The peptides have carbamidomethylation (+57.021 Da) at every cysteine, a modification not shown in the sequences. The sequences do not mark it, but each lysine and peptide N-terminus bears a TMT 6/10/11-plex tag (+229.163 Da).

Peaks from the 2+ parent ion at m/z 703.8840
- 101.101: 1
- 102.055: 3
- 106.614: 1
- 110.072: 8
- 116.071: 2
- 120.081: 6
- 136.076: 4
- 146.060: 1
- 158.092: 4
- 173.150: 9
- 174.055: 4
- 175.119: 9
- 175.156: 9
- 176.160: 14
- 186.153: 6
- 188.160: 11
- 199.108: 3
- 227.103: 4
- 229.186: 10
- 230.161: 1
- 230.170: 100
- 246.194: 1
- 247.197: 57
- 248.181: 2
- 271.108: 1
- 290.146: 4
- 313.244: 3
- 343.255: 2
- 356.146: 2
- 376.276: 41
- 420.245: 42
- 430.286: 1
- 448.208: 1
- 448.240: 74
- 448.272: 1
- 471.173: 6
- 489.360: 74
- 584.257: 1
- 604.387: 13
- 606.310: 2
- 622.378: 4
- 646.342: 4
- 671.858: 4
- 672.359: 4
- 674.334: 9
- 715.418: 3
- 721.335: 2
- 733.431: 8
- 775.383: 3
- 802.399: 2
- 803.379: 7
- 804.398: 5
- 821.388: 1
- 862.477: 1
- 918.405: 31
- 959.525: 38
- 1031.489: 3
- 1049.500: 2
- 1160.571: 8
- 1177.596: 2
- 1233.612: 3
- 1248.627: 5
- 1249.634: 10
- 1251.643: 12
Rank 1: M(+15.99)APEEN(+0.98)LK - 0.55; else M(+15.99)PAEEN(+0.98)LK - 0.15
The order of two neighbouring residues is in doubt.
Precursor neutral mass: 1405.753 Da
Peak identities (first sequence):
mz,ion
102.06,imm. E
199.11,PE-28 internal
227.10,PE internal
230.17,cleaved tag
356.15,PEE internal
376.28,y1
420.25,a2
448.24,b2
471.17,PEEN(+0.98) internal
489.36,y2
584.26,PEEN(+0.98)L internal
604.39,y3
646.34,a4
674.33,b4
715.42,y4-18
733.43,y4
775.38,a5
803.38,b5
862.48,y5
918.41,b6
959.53,y6
1031.49,b7

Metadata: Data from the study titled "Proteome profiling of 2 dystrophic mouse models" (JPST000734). Sample organism: Mus musculus. The enzyme used for digestion was trypsin. Instrument: Q Exactive, HCD.